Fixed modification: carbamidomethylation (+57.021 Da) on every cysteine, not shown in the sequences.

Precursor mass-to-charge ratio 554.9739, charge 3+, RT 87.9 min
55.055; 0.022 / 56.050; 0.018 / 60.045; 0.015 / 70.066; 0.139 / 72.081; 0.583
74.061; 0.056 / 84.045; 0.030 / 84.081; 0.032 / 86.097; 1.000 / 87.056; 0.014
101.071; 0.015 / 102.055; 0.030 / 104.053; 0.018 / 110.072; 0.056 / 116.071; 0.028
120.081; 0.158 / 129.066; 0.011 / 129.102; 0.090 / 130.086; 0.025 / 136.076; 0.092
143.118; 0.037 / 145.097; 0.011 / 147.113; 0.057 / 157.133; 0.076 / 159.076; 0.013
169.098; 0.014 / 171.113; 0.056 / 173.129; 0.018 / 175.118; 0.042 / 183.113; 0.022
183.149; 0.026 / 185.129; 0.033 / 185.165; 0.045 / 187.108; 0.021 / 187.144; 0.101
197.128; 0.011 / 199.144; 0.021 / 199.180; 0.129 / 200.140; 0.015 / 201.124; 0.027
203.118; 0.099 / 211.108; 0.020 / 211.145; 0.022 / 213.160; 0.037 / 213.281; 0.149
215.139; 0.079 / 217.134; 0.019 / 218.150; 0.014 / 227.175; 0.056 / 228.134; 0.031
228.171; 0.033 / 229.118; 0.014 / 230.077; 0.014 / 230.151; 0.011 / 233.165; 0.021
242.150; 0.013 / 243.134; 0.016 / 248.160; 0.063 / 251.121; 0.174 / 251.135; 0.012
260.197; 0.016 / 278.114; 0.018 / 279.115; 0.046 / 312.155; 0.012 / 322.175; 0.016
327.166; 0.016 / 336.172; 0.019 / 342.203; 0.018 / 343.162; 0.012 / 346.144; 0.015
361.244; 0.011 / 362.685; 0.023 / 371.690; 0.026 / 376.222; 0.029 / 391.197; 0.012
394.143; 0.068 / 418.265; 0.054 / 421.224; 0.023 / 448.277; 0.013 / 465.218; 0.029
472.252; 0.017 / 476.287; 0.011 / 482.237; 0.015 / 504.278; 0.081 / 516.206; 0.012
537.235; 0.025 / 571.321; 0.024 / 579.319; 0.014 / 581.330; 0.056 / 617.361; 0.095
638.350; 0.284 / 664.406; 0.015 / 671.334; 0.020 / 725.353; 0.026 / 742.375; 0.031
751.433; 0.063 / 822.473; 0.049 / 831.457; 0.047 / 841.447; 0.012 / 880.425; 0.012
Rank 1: LINDNTAVALGYGITK - confident
Modifications: none
Calculated mass: 1661.8988 Da
Explained intensity: 62%
Bonds covered: 11 of 15
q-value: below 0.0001
Protein: Heat shock 70kDa protein 4 (CNAG_06208, J9W2T4)
Position in protein: 171-186
Protein's organism: Cryptococcus neoformans
Neutral mass: 1661.900 Da
Peaks accounted for:
72.081,imm(V)
74.061,y1^2
84.081,imm(K-17)
86.097,imm(L/I)
87.056,imm(N)
116.071,y2-17^2
129.102,y1-18
130.086,y1-17
136.076,imm(Y)
143.118,AV-28 internal
147.113,y1
157.133,AL-28 internal
171.113,AV internal
185.129,AL internal
187.144,IT-28 internal
197.128,IT-18 internal
199.180,a2
200.140,IN-28 internal
201.124,y4-17^2
215.139,IT internal
227.175,b2
228.134,IN internal
230.077,ND internal
230.151,y2-18
242.150,AVA internal
248.160,y2
278.114,GYG internal
343.162,IND internal
361.244,y3
376.222,y7^2
391.197,LGYG internal
418.265,y4
581.330,y5
638.350,y6
671.334,b6
725.353,b7-17
742.375,b7
751.433,y7
822.473,y8
841.447,b8

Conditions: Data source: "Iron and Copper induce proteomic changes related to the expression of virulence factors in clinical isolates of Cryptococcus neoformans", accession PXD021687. Derived from Cryptococcus neoformans VNI. Digested with trypsin. These spectra were measured on Q Exactive HF.